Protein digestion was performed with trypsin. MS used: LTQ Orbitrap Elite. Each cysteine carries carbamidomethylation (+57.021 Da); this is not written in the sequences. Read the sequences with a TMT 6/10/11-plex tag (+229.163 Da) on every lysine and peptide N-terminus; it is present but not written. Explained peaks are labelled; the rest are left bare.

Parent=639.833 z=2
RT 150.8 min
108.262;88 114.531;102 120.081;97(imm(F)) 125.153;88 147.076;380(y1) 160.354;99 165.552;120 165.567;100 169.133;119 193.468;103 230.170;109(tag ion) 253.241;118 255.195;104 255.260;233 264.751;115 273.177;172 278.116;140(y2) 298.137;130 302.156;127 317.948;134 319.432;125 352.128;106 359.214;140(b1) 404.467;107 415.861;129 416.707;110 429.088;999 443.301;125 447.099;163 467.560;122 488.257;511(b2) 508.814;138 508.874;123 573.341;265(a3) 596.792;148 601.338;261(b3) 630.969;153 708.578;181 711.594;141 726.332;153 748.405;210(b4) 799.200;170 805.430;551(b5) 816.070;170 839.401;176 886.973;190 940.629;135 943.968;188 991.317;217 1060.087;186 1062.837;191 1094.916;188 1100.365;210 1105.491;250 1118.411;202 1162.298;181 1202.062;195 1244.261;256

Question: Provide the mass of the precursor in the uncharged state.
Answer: 1277.651 Da, the result of (m/z minus 1.00728) times 2.

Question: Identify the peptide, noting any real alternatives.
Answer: EEIFGPVMQ
Probability: 99%
Alternative assignments: nothing close